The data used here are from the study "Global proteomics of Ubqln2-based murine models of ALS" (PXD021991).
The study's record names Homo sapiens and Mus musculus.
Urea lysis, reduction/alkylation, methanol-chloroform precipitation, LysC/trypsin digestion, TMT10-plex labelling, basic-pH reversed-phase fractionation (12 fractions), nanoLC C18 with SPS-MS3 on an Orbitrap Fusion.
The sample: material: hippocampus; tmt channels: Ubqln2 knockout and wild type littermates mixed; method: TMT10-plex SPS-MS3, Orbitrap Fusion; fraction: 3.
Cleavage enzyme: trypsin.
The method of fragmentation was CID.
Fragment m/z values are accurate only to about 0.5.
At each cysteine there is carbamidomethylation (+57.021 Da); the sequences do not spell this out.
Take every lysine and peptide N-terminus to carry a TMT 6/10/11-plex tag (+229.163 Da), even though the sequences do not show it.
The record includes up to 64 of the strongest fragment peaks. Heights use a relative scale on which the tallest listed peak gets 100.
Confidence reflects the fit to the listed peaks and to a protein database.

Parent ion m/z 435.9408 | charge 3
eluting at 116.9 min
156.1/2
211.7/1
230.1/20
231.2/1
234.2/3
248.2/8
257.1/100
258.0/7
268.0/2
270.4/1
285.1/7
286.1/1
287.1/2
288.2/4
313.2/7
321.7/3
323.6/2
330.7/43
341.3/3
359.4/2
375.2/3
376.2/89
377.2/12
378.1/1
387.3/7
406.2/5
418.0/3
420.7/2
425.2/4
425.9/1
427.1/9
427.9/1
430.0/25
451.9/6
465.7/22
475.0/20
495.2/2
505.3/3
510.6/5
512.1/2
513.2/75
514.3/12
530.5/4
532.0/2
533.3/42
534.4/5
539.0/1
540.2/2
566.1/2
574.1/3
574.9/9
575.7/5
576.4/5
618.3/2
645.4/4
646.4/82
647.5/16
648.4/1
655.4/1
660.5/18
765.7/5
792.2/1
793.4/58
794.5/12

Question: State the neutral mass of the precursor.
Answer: In daltons, 1304.801, from (m/z − 1.00728) × 3.

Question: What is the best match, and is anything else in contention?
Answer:
- GFVLFHK (confidence 0.95)

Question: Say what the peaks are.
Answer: y_1 (376.2), y_2 (513.2), y_2++ (257.1), y_3 (660.5), y_3++ (330.7), y_4++ (387.3), b_3 (533.3), b_4 (646.4), b_5 (793.4), b_6++ (465.7), a_2 (406.2), a_3 (505.3), parent-H2O+++ (430.0), y_1 isotope (377.2), y_2 isotope (514.3), b_3 isotope (534.4), b_4 isotope (647.5), b_5 isotope (794.5)

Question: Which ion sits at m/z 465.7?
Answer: That peak, m/z 465.7, is b_6++: the first 6 residues (GFVLFH), charge 2+.

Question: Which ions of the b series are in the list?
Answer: b3, b4, b5 and b6.

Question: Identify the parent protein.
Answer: Isoform TrkB-T1 of BDNF/NT-3 growth factors receptor (NTRK2, Q16620-2, Homo sapiens), residues 466 to 472; it is shared, with other genes numbering 1.